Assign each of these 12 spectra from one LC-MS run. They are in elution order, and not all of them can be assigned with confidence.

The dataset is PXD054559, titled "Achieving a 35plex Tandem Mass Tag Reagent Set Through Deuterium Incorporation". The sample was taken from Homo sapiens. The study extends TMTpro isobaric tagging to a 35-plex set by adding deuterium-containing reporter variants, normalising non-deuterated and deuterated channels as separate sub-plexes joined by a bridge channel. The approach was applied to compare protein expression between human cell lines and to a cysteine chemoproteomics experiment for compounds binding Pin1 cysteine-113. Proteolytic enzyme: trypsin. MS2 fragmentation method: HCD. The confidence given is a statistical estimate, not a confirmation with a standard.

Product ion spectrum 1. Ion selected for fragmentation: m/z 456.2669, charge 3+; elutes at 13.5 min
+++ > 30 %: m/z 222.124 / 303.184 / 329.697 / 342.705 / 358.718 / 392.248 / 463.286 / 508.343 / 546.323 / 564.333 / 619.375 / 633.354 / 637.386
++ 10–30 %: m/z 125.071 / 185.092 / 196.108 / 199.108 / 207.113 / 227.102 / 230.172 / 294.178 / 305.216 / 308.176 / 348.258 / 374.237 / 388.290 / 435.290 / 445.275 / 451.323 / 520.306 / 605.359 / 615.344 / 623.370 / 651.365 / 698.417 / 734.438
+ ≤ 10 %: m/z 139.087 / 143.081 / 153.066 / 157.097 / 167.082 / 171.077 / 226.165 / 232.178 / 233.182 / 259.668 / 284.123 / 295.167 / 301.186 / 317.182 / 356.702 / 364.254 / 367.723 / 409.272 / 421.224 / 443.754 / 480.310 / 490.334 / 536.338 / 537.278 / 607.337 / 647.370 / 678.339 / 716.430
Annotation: no ion series assigned
Proposed sequence: not identified

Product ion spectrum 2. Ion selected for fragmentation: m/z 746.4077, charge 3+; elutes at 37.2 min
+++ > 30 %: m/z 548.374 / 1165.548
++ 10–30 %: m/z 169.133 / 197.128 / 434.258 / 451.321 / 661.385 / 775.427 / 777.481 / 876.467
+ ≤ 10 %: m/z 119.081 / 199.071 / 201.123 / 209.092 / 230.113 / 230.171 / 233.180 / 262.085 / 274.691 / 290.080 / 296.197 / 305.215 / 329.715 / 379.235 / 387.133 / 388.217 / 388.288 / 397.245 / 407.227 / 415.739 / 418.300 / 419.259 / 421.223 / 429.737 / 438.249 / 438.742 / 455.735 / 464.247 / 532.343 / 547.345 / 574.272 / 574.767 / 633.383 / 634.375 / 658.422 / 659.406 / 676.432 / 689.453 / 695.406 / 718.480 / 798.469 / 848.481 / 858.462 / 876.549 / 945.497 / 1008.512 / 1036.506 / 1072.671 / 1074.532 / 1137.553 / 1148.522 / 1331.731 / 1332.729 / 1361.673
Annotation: 451.32 y1; 548.37 y2; 274.69 y2++; 676.43 y3; 777.48 y4; 876.55 y5; 1072.67 y7; 434.26 b1; 547.35 b2; 661.39 b3; 775.43 b4; 1036.51 b6; 1165.55 b7; 1361.67 b9; 658.42 y3-H2O; 659.41 y3-NH3; 858.46 b5-H2O; 1148.52 b7-NH3; 1008.51 a6; 1137.55 a7; 169.13 int(PV-CO); 197.13 int(PV); 201.12 int(VT); 230.11 int(TQ); 262.09 int(TC[Carbamidomethyl]); 290.08 int(C[Carbamidomethyl]E); 296.20 int(PVV); 387.13 int(C[Carbamidomethyl]EP); 397.25 int(PVVT); 305.22 cleaved tag
Proposed sequence: [TMTpro]-ELNNTC[Carbamidomethyl]EPVVTQPK[TMTpro]
Estimated probability: 99%

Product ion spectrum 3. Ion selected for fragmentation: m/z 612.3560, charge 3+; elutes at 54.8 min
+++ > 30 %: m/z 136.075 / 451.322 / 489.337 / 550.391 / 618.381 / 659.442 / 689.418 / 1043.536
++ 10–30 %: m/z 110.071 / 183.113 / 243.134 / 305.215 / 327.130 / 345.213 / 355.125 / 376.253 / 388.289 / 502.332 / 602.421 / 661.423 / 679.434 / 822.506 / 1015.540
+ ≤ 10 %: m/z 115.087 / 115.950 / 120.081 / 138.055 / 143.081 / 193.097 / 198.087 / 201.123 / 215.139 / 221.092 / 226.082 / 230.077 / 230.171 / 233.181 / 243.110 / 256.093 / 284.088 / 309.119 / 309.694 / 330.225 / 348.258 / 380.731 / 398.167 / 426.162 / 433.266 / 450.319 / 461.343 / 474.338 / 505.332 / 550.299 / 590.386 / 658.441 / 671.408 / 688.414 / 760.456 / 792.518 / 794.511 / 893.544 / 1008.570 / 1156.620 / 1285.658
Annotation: 451.32 y1; 550.39 y2; 679.43 y3; 792.52 y4; 376.25 b1; 489.34 b2; 618.38 b3; 689.42 b4; 760.46 b5; 1043.54 b8; 1156.62 b9; 1285.66 b10; 661.42 y3-H2O; 671.41 b4-H2O; 348.26 a1; 461.34 a2; 590.39 a3; 1015.54 a8; 115.09 int(AA-CO); 143.08 int(AA); 215.14 int(LE-CO); 226.08 int(AN[Ammonia-loss]G); 243.13 int(LE); 284.09 int(N[Ammonia-loss]GE); 355.13 int(AN[Ammonia-loss]GE); 305.22 cleaved tag
Proposed sequence: [TMTpro]-ALEAAN[Ammonia-loss]GELEVK[TMTpro]
Estimated probability: 70%

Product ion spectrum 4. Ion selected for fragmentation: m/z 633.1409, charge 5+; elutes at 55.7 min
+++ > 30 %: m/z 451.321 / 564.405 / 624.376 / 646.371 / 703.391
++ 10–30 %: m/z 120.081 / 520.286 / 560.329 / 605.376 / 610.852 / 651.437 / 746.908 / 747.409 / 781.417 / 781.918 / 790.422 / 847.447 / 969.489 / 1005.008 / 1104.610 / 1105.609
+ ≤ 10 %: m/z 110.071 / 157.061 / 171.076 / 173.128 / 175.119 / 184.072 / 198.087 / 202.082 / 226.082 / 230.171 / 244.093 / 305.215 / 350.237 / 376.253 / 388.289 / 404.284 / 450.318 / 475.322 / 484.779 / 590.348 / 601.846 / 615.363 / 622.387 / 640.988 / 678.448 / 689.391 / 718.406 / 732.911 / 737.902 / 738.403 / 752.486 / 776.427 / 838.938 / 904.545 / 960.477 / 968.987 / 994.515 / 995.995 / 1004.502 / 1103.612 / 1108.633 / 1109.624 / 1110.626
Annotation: 451.32 y1; 564.41 y2; 651.44 y3; 752.49 y4; 404.28 b1; 560.33 b7++; 610.85 b8++; 646.37 b9++; 703.39 b10++; 746.91 b11++; 790.42 b12++; 847.45 b13++; 968.99 b15++; 1004.50 b16++; 601.85 b8-H2O++; 737.90 b11-H2O++; 738.40 b11-NH3++; 781.42 b12-H2O++; 781.92 b12-NH3++; 838.94 b13-NH3++; 960.48 b15-NH3++; 996.00 b16-NH3++; 184.07 int(NS-H2O); 202.08 int(NS); 244.09 int(QD); 120.08 F immonium; 305.22 cleaved tag; 747.41 b11++ M+1; 969.49 b15++ M+1; 1005.01 b16++ M+1
Proposed sequence: [TMTpro]-VLFRPSDTANSSNQDALSSNTSLK[TMTpro] via the M+1 peak
Estimated probability: 90%
Could also be: [TMTpro]-VLFRPSDTANSSNQDALSSN[Deamidated]TSLK[TMTpro] [5%]
The extra dalton could be deamidation or an isotope peak.

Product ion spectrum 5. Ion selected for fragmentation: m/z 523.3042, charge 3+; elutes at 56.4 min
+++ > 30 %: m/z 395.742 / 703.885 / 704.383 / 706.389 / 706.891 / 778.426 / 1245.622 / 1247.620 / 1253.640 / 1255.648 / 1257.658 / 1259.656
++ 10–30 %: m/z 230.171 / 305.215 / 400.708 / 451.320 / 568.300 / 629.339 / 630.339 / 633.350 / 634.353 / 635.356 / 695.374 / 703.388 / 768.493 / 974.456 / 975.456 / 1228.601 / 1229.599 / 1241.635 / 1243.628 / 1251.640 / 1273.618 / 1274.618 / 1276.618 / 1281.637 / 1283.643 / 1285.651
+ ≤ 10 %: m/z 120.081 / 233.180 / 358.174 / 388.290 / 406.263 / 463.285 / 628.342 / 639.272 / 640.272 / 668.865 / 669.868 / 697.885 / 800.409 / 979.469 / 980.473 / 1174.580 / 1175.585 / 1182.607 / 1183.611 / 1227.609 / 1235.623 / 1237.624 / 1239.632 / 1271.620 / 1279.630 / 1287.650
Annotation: 451.32 y1; 768.49 y4; 406.26 b1; 463.29 b2; 800.41 b5; 120.08 F immonium; 305.22 cleaved tag
Proposed sequence: [TMTpro]-TGISDVFAK[TMTpro] + a sodium ion in place of a proton (+21.982 Da) (site open)
Estimated probability: 35%

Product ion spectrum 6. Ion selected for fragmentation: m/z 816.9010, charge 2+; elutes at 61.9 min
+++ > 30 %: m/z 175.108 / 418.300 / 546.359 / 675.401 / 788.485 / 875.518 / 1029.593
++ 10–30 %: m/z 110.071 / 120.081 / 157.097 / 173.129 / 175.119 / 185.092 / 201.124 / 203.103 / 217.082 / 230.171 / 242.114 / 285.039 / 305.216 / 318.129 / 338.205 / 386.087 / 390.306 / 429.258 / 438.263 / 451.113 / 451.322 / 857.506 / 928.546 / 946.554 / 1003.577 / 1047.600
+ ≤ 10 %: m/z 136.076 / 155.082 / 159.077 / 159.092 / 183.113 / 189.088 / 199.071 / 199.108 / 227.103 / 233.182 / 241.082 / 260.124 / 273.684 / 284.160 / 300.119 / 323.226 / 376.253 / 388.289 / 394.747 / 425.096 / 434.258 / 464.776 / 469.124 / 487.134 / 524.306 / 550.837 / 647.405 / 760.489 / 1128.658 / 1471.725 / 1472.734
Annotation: 285.04 y2; 386.09 y3; 487.13 y4; 418.30 b1; 546.36 b2; 675.40 b3; 788.49 b4; 875.52 b5; 946.55 b6; 1047.60 b7; 469.12 y4-H2O; 857.51 b5-H2O; 928.55 b6-H2O; 1029.59 b7-H2O; 1128.66 b8-H2O; 390.31 a1; 647.41 a3; 760.49 a4; 159.08 int(SA); 173.13 int(LS-CO); 175.11 int(TT-CO); 183.11 int(LS-H2O); 185.09 int(TT-H2O); 189.09 int(TD-CO); 199.07 int(TD-H2O); 201.12 int(LS); 203.10 int(TT); 217.08 int(TD); 242.11 int(SAT-H2O); 260.12 int(SAT); 300.12 int(TTD-H2O); 318.13 int(TTD); 305.22 cleaved tag
Proposed sequence: [TMTpro]-IQELSATVTTDC[Trioxidation]
Estimated probability: 75%

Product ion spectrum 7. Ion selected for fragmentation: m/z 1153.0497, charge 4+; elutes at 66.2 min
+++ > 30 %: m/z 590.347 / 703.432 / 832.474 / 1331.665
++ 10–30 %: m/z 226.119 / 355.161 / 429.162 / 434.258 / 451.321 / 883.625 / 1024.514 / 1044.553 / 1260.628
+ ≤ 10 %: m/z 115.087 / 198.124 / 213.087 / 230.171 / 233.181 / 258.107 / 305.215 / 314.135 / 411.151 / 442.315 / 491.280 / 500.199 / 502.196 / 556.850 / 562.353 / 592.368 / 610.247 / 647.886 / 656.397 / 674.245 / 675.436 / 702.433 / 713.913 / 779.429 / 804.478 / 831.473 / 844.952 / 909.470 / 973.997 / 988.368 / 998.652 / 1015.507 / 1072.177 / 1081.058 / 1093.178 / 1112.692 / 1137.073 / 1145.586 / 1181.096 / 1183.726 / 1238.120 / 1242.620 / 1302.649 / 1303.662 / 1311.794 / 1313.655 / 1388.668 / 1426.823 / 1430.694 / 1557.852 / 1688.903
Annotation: 451.32 y1; 883.63 y2; 442.32 y2++; 998.65 y3; 1112.69 y4; 556.85 y4++; 1183.73 y5; 592.37 y5++; 1311.79 y6; 656.40 y6++; 1426.82 y7; 713.91 y7++; 1557.85 y8; 779.43 y8++; 1688.90 y9; 844.95 y9++; 909.47 y10++; 974.00 y11++; 1024.51 y12++; 1081.06 y13++; 1181.10 y15++; 1238.12 y16++; 1302.65 y17++; 1388.67 y19++; 1093.18 y23+++; 434.26 b1; 491.28 b2; 590.35 b3; 703.43 b4; 832.47 b5; 1044.55 b7; 1145.59 b8; 1260.63 b9; 1331.67 b10; 647.89 y6-NH3++; 1015.51 y12-H2O++; 1137.07 y14-NH3++; 1242.62 b9-H2O; 1313.66 b10-H2O; 562.35 a3; 675.44 a4; 804.48 a5; 1303.66 a10; 198.12 int(PQ-CO); 213.09 int(PD); 226.12 int(PQ); 258.11 int(QE); 314.14 int(PDT); 355.16 int(PQE); 429.16 int(PDTD); 500.20 int(PDTDA); 502.20 int(PQEM[Oxidation]); 674.25 int(PQEM[Oxidation]GD); 305.22 cleaved tag
Proposed sequence: [TMTpro]-EGVIEPDTDAPQEM[Oxidation]GDENAEITEEMMDQANDK[TMTpro]K[TMTpro] via the M+1 peak
Estimated probability: 95%

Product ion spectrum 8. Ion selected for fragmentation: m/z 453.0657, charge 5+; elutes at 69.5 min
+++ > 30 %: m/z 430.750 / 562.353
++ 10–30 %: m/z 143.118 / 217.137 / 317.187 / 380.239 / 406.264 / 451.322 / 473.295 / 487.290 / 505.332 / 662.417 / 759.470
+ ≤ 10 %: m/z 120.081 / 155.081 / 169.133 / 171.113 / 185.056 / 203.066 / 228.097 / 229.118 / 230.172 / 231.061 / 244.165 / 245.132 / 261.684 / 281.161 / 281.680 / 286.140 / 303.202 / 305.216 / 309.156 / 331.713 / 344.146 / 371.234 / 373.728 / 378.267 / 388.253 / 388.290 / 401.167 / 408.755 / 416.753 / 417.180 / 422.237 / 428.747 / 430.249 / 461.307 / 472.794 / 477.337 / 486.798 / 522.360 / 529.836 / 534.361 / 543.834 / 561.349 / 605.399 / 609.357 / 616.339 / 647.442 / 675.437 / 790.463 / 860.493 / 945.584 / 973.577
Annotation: 451.32 y1; 522.36 y2; 261.68 y2++; 605.40 y3; 303.20 y3++; 662.42 y4; 331.71 y4++; 759.47 y5; 380.24 y5++; 317.19 b3++; 373.73 b4++; 860.49 b5; 430.75 b5++; 973.58 b6; 487.29 b6++; 543.83 b7++; 609.36 b8++; 505.33 y2-NH3; 371.23 y5-H2O++; 428.75 y6-H2O++; 616.34 b3-NH3; 422.24 b5-NH3++; 945.58 a6; 143.12 int(LG-CO); 155.08 int(PG); 171.11 int(LG); 217.14 int(LM-CO); 229.12 int(DI); 245.13 int(LM); 286.14 int(GDI); 309.16 int(PGT[Dehydrated]A); 417.18 int(MLGD); 305.22 cleaved tag
Proposed sequence: [TMTpro]-RGDINLLMLGDPGT[Dehydrated]AK[TMTpro]
Estimated probability: 90%

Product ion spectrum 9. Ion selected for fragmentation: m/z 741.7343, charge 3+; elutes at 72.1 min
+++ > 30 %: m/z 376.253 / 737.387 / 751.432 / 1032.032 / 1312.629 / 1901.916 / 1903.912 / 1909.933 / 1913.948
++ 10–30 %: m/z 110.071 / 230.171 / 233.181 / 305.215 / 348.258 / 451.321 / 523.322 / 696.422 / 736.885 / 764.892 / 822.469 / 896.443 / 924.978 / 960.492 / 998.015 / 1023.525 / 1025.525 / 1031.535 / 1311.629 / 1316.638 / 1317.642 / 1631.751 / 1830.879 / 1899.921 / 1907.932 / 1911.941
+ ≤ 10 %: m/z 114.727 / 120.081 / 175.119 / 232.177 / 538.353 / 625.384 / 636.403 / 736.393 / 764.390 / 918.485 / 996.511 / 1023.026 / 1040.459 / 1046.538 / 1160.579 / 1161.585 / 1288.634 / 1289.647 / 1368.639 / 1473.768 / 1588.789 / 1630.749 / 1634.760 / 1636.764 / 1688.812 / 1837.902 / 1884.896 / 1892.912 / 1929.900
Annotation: 451.32 y1; 538.35 y2; 625.38 y3; 696.42 y4; 918.49 y6; 1046.54 y7; 1160.58 y8; 1288.63 y9; 736.89 y11++; 376.25 b1; 523.32 b2; 636.40 b3; 751.43 b4; 822.47 b5; 348.26 a1; 120.08 F immonium; 305.22 cleaved tag; 1289.65 y9 M+1
Proposed sequence: [TMTpro]-AFLDALQNQAEASSK[TMTpro] and a sodium ion in place of a proton (+21.982 Da), position not fixed by the fragments
Estimated probability: 90%

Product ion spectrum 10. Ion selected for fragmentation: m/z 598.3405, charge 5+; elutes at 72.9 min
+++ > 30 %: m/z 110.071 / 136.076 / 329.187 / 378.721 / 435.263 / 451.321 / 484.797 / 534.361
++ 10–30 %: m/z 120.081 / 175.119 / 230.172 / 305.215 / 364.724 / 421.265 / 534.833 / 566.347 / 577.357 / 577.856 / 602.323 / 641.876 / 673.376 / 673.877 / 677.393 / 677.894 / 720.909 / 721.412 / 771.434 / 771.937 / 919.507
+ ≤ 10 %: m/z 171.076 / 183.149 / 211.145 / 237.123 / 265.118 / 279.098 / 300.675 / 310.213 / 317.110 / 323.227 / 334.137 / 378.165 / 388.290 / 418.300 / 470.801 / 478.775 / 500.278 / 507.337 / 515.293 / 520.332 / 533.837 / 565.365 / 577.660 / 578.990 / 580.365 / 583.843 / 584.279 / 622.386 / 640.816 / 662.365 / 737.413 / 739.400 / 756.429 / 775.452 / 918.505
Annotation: 175.12 y1; 533.84 y6++; 577.36 y7++; 641.88 y8++; 677.39 y9++; 720.91 y10++; 771.43 y11++; 300.68 b3++; 329.19 b4++; 756.43 b5; 378.72 b5++; 435.26 b6++; 484.80 b7++; 673.38 b10++; 279.10 int(YD); 378.17 int(VYD); 110.07 H immonium; 120.08 F immonium; 136.08 Y immonium; 305.22 cleaved tag; 577.86 y7++ M+1; 673.88 b10++ M+1; 677.89 y9++ M+1; 721.41 y10++ M+1; 771.94 y11++ M+1
Proposed sequence: [TMTpro]-GTHGVIVVYDVTSAESFVNVK[TMTpro]R via the M+2 peak
Estimated probability: 99%

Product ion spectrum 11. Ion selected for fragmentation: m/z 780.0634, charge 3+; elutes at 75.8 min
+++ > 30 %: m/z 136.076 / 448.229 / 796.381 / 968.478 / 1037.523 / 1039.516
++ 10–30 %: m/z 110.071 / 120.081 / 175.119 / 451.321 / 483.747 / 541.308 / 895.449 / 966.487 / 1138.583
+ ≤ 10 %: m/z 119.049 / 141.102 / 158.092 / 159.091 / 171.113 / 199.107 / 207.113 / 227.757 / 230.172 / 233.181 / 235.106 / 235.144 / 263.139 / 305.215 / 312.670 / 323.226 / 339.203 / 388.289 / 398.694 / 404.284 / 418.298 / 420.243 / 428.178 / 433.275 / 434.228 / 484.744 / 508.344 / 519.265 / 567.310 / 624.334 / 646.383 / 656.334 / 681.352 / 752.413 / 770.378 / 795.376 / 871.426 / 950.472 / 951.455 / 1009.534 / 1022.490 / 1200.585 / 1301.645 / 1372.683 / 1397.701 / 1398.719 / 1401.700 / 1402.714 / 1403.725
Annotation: 175.12 y1; 541.31 y5; 656.33 y6; 770.38 y7; 871.43 y8; 968.48 y9; 484.74 y9++; 1039.52 y10; 1138.58 y11; 1301.65 y12; 1372.68 y13; 420.24 b1; 567.31 b2; 624.33 b3; 681.35 b4; 796.38 b5; 895.45 b6; 966.49 b7; 1037.52 b8; 1200.59 b9; 158.09 y1-NH3; 950.47 y9-H2O; 951.46 y9-NH3; 1022.49 y10-NH3; 171.11 int(VA); 199.11 int(PT); 207.11 int(AY-CO); 235.11 int(AY); 235.14 int(YV-CO); 263.14 int(YV); 428.18 int(PTND); 120.08 F immonium; 136.08 Y immonium; 305.22 cleaved tag
Proposed sequence: [TMTpro]-DFGGDVAAYVAPTNDLN[Ammonia-loss]GVR
Estimated probability: 70%

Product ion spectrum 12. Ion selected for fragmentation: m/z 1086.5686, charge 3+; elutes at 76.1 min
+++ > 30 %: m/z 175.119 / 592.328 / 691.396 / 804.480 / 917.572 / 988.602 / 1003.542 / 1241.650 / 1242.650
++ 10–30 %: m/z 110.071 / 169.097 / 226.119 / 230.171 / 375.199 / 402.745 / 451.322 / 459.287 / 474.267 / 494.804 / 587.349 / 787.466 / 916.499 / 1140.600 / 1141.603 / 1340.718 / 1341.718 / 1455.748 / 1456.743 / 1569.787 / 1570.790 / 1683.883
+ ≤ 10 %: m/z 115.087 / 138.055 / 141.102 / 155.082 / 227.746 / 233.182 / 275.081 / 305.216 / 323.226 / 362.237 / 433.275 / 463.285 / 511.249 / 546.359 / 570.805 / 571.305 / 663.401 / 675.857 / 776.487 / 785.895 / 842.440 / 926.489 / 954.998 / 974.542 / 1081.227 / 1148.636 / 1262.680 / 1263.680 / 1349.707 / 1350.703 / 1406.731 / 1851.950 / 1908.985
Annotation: 175.12 y1; 375.20 y3; 474.27 y4; 587.35 y5; 787.47 y7; 916.50 y8; 1003.54 y9; 1140.60 y10; 570.81 y10++; 1241.65 y11; 1340.72 y12; 1455.75 y13; 1570.79 y14; 785.90 y14++; 1683.88 y15; 842.44 y15++; 1851.95 y17; 926.49 y17++; 1908.99 y18; 955.00 y18++; 362.24 b1; 463.29 b2; 592.33 b3; 691.40 b4; 804.48 b5; 917.57 b6; 988.60 b7; 1148.64 b8; 1262.68 b9; 1349.71 b10; 1406.73 b11; 663.40 a4; 776.49 a5; 141.10 int(PA-CO); 155.08 int(GP); 169.10 int(PA); 226.12 int(GPA); 275.08 int(C[Carbamidomethyl]N); 110.07 H immonium; 305.22 cleaved tag; 571.31 y10++ M+1; 1141.60 y10 M+1; 1242.65 y11 M+1; 1263.68 b9 M+1; 1341.72 y12 M+1; 1456.74 y13 M+1
Proposed sequence: [TMTpro]-GTEVILAC[Carbamidomethyl]NSGPALN[Deamidated]DVTHSESLIVAER
Estimated probability: 75%
Could also be: [TMTpro]-GTEVILAC[Carbamidomethyl]NSGPALNDVTHSESLIVAER via the M+1 peak [10%]
The extra dalton could be deamidation or an isotope peak.